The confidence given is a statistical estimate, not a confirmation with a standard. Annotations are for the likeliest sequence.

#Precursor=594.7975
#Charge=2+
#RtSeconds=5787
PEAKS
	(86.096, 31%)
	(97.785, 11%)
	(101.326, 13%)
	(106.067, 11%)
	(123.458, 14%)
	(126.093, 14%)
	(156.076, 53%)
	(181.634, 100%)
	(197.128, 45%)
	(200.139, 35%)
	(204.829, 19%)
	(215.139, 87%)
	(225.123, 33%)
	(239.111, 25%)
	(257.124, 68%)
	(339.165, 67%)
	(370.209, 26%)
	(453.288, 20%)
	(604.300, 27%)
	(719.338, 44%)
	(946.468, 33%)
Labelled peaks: y1 (156.076), y2 (257.124), y3 (370.209), y5 (604.300), y6 (719.338), y8 (946.468), y2-H2O (239.111), b2-H2O (225.123), b3-H2O (339.165), a2 (215.139), L/I immonium (86.096)
Peptide call: ELNLDSFITH
How sure: secure
Mods: none
Theoretical neutral mass: 1187.5823 Da
Backbone bonds with an ion: 6 of 9
Measured neutral mass: 1187.580 Da
Cleavage: one end was not made by the enzyme
Residues the ladder does not order: E1-L2, N3-L4, S6-F7

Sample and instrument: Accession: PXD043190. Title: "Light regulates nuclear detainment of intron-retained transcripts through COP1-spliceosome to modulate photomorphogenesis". The sample originates from Arabidopsis thaliana. Sample conditions: genotype: DCS1 overexpression (YFP tag); treatment: immunoprecipitation bait DCS1 (YFP tag). Enzymatic digestion was performed using trypsin. Fragmentation was carried out by HCD, with Orbitrap Fusion as the instrument.